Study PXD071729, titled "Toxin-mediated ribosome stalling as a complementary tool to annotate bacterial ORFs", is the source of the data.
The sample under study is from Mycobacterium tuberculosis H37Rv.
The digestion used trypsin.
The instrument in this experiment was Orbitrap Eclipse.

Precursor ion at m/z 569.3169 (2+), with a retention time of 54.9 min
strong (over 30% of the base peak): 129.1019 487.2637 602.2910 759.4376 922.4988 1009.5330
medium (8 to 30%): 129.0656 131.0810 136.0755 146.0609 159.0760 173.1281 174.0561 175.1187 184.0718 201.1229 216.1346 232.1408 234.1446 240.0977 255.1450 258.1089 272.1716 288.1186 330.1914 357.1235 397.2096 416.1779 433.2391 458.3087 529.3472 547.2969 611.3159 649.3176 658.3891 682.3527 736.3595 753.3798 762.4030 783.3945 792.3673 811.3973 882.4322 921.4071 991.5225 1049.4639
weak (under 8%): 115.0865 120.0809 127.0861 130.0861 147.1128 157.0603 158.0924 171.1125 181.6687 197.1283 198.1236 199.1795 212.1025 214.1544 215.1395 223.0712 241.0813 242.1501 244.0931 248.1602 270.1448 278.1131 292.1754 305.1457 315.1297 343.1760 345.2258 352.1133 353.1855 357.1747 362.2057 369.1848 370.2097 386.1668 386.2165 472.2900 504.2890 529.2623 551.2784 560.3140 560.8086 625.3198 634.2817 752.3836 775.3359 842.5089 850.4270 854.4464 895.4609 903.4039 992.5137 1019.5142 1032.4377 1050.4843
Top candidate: KSYTEALIGR
Conf.: 99%
Theoretical neutral mass: 1136.6190 Da | Precursor mass error: +0.2 ppm | Matched intensity: 30% | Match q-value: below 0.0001 | Source protein: Multifunctional 2-oxoglutarate metabolism enzyme (kgd, P9WIS5) | Organism: Mycobacterium tuberculosis | Order not shown by the fragments: none
Peak labels: immonium Y at 136.0755, y1-NH3 at 158.0924, y1 at 175.1187, b2-H2O at 198.1236, b2 at 216.1346, y2 at 232.1408, b5++ at 305.1457, y3 at 345.2258, b7++ at 397.2096, y4 at 458.3087, y5 at 529.3472, prec-H2O++ at 560.3140, prec-NH3++ at 560.8086, y6 at 658.3891, y7 at 759.4376, y8 at 922.4988, y9-H2O at 991.5225, y9-NH3 at 992.5137, y9 at 1009.5330